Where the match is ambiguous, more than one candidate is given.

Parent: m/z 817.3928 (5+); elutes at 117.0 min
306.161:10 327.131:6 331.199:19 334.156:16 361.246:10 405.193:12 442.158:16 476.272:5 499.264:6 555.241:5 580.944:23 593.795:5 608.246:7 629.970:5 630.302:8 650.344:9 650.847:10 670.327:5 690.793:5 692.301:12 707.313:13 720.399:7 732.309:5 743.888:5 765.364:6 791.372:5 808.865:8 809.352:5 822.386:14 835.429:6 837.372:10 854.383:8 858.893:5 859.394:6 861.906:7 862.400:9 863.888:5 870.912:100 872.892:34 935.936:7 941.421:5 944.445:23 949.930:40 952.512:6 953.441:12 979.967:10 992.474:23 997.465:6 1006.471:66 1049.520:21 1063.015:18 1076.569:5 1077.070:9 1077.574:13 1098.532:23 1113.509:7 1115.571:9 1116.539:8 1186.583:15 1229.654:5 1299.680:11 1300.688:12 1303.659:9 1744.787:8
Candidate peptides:
#1 SGPNDHVFVYFTDHGAPGLLAFPNDDLHVDDLMDTIK - very strong, 99%
Formula: C184H268N46O58S
Precursor error: +2.9 ppm
Bond coverage: 19 of 36
Taxon: Danio rerio
Neutral mass: 4081.928 Da
Residues whose order the peaks leave open: S1-H6, V9-H14, P17-G18, D25-L27, V29-D30, L32-M33, T35-K37
Interpreted peaks: y3 at 361.246 | y4 at 476.272 | y6 at 720.399 | y7 at 835.429 | y9 at 1049.520 | y10 at 1186.583 | y10^2+ at 593.795 | y13^2+ at 765.364 | y14^2+ at 822.386 | y15^2+ at 870.912 | y15^3+ at 580.944 | y16^2+ at 944.445 | y16^3+ at 629.970 | y17^2+ at 979.967 | b6 at 608.246 | b7 at 707.313 | b8 at 854.383 | b14^2+ at 808.865 | b15^2+ at 837.372 | b16 at 1744.787 | b16^2+ at 872.892 | b18^2+ at 949.930 | b19^2+ at 1006.471 | b20^2+ at 1063.015 | b21^2+ at 1098.532 | y15-18^2+ at 861.906 | y15-17^2+ at 862.400 | y16-17^2+ at 935.936 | b16-18^2+ at 863.888 | b18-17^2+ at 941.421 | b19-18^2+ at 997.465 | internal PND at 327.131 | internal PNDD at 442.158 | internal PNDDL at 555.241 | internal PNDDLH at 692.301 | y16^3+ iso1 at 630.302

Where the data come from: The specimen is from Danio rerio. Cleavage enzyme: trypsin. Fragmentation type: HCD.